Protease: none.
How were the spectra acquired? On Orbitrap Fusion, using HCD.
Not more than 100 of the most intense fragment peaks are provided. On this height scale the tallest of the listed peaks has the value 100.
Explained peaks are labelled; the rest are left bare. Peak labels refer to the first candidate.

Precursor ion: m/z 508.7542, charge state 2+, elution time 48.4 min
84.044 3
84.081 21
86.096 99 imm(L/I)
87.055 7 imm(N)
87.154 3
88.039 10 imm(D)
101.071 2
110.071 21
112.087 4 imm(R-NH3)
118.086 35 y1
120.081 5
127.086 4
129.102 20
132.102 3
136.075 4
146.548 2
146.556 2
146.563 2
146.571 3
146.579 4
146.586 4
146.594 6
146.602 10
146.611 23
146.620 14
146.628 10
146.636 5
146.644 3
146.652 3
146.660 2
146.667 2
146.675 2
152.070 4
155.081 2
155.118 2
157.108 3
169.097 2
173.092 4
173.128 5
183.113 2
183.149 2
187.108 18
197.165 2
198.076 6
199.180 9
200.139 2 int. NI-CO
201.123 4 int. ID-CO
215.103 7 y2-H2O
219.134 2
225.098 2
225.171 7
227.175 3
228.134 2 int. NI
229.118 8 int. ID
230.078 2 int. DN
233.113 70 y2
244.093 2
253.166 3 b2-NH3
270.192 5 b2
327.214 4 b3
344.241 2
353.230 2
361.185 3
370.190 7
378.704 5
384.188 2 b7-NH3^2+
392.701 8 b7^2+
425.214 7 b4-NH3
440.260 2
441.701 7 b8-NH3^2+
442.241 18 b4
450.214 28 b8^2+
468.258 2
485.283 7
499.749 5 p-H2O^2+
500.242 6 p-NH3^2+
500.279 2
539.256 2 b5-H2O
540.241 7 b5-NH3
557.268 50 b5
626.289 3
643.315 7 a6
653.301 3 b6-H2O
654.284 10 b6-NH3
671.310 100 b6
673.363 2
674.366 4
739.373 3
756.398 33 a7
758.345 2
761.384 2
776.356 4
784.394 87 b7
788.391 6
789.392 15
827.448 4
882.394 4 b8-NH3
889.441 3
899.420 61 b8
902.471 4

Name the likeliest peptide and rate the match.
RLGDDNIDV [99%]

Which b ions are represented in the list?
b2, b3, b4, b5, b6, b7 and b8.

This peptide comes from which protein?
HEAT repeat-containing protein 1 (HEATR1, Q9H583), residues 525 to 533.

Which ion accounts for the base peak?
You are looking at b6 at m/z 671.310, which corresponds to the first 6 residues (RLGDDN), charge 1+.

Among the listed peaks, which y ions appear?
y1 and y2.